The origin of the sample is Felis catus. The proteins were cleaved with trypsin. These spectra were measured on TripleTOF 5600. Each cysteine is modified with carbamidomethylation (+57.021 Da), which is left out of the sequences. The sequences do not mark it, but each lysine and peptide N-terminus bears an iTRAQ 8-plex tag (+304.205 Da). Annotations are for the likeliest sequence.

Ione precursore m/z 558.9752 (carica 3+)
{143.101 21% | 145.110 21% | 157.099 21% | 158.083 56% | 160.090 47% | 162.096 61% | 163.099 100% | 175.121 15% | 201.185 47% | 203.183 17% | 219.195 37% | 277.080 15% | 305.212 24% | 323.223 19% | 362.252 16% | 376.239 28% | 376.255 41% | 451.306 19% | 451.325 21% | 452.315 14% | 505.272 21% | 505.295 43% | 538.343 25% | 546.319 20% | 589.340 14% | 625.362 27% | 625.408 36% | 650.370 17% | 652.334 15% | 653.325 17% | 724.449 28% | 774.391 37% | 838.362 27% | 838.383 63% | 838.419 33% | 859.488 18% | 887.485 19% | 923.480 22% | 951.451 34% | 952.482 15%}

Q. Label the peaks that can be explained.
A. 451.325 is y1 +K, 538.343 is y2 +S, 724.449 is y4 +VS, 376.255 is b1 +A, 505.295 is b2 +E, 652.334 is b3 +M(+15.99), 838.383 is b5 +EG, 887.485 is b6-CH4SO, 305.212 is tag ion

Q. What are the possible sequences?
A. AEM(+15.99)EGLVSSK
Probability: 0.99
Alternatives: none found

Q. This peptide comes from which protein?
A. Myosin heavy chain 11 (MYH11, A0ABI7XLU1), residues 1518 to 1527.

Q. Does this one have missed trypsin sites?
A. Missed cleavages: none.